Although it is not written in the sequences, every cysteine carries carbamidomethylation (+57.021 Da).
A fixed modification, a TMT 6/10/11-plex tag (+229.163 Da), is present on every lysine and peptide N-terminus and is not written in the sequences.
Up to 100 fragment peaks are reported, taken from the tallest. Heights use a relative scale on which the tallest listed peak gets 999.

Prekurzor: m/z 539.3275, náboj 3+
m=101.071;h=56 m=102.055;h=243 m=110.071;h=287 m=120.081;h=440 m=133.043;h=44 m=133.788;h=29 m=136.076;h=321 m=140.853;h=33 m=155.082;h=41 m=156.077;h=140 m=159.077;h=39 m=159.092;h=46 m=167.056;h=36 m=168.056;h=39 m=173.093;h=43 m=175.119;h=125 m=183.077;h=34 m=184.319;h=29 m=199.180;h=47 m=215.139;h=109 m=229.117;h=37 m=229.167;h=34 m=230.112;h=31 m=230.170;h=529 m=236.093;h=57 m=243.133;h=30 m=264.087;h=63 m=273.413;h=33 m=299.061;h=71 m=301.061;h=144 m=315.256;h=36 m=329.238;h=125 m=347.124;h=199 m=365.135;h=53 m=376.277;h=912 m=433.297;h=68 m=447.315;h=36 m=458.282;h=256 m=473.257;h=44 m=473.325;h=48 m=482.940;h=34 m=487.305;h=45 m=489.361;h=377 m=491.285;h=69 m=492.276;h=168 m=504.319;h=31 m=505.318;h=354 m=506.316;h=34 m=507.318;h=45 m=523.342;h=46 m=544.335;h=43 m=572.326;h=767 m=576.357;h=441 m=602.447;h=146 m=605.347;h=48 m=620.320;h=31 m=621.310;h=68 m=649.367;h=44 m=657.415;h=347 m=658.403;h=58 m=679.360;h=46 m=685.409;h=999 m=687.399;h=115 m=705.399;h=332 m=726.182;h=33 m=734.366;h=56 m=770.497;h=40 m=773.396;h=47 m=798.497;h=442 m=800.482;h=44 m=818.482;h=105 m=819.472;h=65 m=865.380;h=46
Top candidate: VENLLLEAEK [firm]
Modified residues: only the fixed ones
Error: +0.5 ppm
Intensity explained: 58%
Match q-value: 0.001
Source protein: Rho-associated protein kinase 2 (ROCK2, O75116)
Taxon: Homo sapiens
Order taken from the database: none
Fragment matches: 685.409 (b4), 376.277 (y1), 572.326 (b3), 230.170 (whole tag), 798.497 (b5), 576.357 (y3), 505.318 (y2), 657.415 (a4), 705.399 (y4), 458.282 (b2), 102.055 (imm. E), 329.238 (b1), 215.139 (int. LE-CO), 818.482 (y5), 487.305 (y2-H2O), 544.335 (a3), 770.497 (a5), 243.133 (int. LE)

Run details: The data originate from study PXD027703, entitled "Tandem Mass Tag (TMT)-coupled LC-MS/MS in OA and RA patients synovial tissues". Biological source: Homo sapiens. Conditions of this sample: run type: fraction series; material: synovial tissue; mixed groups: rheumatoid arthritis pools and osteoarthritis pools; extract: high pH reversed-phase peptide fraction. For digestion, trypsin was used. The spectra come from Q Exactive, and fragmentation was by HCD.